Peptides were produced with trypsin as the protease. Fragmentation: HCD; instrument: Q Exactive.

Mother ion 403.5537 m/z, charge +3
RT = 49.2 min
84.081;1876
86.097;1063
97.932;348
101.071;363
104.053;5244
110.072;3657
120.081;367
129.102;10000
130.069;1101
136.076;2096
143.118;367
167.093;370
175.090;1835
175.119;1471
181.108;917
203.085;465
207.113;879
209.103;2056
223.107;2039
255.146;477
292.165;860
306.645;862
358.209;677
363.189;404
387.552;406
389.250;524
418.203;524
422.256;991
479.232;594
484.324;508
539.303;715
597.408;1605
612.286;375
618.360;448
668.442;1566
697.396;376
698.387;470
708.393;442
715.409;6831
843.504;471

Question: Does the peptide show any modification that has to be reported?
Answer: Modifications to report: none.

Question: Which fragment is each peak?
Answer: 175.12 [y1 +R]; 389.25 [y3 +TL]; 618.36 [y5 +TQ]; 715.41 [y6 +P]; 358.21 [y6++]; 843.50 [y7 +K]; 422.26 [y7++]; 539.30 [y9++ +AY]; 203.09 [b2 +MA]; 697.40 [y6-H2O]; 698.39 [y6-NH3]; 175.09 [a2]; 292.17 [internal YK]; 84.08 [immonium K-NH3]; 86.10 [immonium L/I]; 101.07 [immonium Q]; 104.05 [immonium M]; 136.08 [immonium Y]

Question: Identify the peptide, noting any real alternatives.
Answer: MAYKPTQTLR (99%)

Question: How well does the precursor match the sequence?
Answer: The calculated m/z equals 403.5534; accordingly, the error equals +0.8 ppm.

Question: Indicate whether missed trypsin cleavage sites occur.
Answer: No site was missed.

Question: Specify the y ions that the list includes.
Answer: y1, y3, y5, y6, y7 and y9.

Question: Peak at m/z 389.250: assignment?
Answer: m/z 389.250 is due to y3, that is, the last 3 residues (TLR), charge 1+.